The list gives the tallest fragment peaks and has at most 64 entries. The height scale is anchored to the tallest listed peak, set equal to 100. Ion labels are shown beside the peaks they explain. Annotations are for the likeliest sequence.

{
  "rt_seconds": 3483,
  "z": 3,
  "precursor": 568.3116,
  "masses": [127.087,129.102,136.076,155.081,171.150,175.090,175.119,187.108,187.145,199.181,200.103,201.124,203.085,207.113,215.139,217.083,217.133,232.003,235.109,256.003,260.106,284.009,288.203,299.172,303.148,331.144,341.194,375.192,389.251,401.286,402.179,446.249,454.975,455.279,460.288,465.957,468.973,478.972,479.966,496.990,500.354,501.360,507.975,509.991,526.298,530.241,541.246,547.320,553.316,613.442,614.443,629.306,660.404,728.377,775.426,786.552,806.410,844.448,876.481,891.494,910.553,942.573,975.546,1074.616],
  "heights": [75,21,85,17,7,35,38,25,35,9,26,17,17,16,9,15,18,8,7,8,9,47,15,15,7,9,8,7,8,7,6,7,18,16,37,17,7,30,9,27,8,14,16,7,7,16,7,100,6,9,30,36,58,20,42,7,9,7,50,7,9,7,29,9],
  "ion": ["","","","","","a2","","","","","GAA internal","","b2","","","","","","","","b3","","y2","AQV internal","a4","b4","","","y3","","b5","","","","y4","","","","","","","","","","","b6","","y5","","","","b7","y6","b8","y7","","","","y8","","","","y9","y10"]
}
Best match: AMGAAQVVVTDLSATRL
Confidence: very high
Chemical formula: C72H127N21O24S
Share of listed intensity explained: 42%
Organism: Homo sapiens
Order taken from the database: A1-M2, R16-L17

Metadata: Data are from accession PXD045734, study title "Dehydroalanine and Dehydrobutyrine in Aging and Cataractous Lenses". Species: Homo sapiens. Sample conditions: material: lens fiber cells; extract: urea-insoluble fraction; lens region: cortex. Protein digestion was performed with trypsin. For these measurements the instrument was Q Exactive and fragmentation was done by HCD.